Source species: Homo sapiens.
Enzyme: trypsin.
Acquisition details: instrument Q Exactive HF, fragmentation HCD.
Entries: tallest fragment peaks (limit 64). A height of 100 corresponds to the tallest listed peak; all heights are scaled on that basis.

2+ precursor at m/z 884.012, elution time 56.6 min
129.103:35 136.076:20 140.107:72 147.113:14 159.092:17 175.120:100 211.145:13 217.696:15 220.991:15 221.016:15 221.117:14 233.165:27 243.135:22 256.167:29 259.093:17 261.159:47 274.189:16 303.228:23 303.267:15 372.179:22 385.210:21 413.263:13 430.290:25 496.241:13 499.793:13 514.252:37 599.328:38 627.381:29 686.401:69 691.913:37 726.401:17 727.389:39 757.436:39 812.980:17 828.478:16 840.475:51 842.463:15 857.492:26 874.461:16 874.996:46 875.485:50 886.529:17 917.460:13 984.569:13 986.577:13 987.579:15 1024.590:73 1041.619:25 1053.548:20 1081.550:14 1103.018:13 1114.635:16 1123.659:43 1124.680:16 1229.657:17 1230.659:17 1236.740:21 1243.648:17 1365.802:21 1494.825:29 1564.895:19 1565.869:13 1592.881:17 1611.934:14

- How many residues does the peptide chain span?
  Number of residues: 15.

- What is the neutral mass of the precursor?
  Subtract 1.00728 from the m/z and multiply the result by 2: 1766.009 Da.

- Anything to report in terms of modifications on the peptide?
  Yes, modified as follows: propionylation on K8.

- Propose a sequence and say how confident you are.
  AALEELVK[+56.0262]LQGERVR (90%)

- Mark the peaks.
  175.120 is y1; 274.189 is y2; 430.290 is y3; 857.492 is y7; 1041.619 is y8; 691.913 is y11^2; 812.980 is y13^2; 256.167 is b3; 385.210 is b4; 514.252 is b5; 726.401 is b7; 413.263 is y3-NH3; 599.328 is y5-NH3; 727.389 is y6-NH3; 840.475 is y7-NH3; 1024.590 is y8-NH3; 1123.659 is y9-NH3; 1236.740 is y10-NH3; 1494.825 is y12-NH3; 496.241 is b5-H2O; 243.135 is int. LE; 259.093 is int. EE; 372.179 is int. LEE

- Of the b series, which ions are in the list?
  b3, b4, b5 and b7.

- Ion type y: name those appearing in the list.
  y1, y2, y3, y7, y8, y11 and y13.

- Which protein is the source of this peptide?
  Histidine--tRNA ligase, cytoplasmic (HARS1, P12081), residues 5 to 19.